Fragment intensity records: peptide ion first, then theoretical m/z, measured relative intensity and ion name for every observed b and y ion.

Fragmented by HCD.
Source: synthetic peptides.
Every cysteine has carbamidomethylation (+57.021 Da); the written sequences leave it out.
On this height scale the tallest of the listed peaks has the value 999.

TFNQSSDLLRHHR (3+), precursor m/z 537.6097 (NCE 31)
175.119 <80> "y1", 249.123 <100> "b2", 363.166 <10> "b3", 416.257 <90> "y6++", 449.237 <20> "y3", 473.770 <10> "y7++", 517.286 <60> "y8++", 560.802 <220> "y9++"
624.831 <190> "y10++", 681.853 <999> "y11++", 755.387 <70> "y12++"

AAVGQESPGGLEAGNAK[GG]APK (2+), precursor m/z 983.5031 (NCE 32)
143.081 <50> "b2", 242.150 <100> "b3", 244.166 <260> "y2", 299.171 <60> "b4", 315.203 <150> "y3", 427.230 <60> "b5", 556.273 <120> "b6", 557.341 <70> "y4"
628.378 <90> "y5", 643.305 <80> "b7", 662.354 <190> "y13++", 705.870 <50> "y14++", 742.421 <50> "y6", 799.442 <170> "y7", 854.400 <70> "b10", 870.479 <200> "y8"
912.466 <40> "y18++", 999.522 <230> "y9", 1096.527 <50> "b12", 1112.606 <60> "y10", 1167.564 <100> "b13", 1169.627 <70> "y11", 1226.649 <150> "y12", 1323.702 <999> "y13"
1410.734 <330> "y14", 1539.776 <120> "y15", 1724.856 <30> "y17"

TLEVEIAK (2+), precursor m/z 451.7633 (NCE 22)
147.113 <20> "y1", 215.139 <509> "b2", 218.150 <30> "y2", 331.234 <20> "y3", 344.182 <60> "b3", 401.239 <80> "y7++", 443.250 <30> "b4", 460.277 <40> "y4"
559.345 <160> "y5", 688.388 <999> "y6", 801.472 <50> "y7"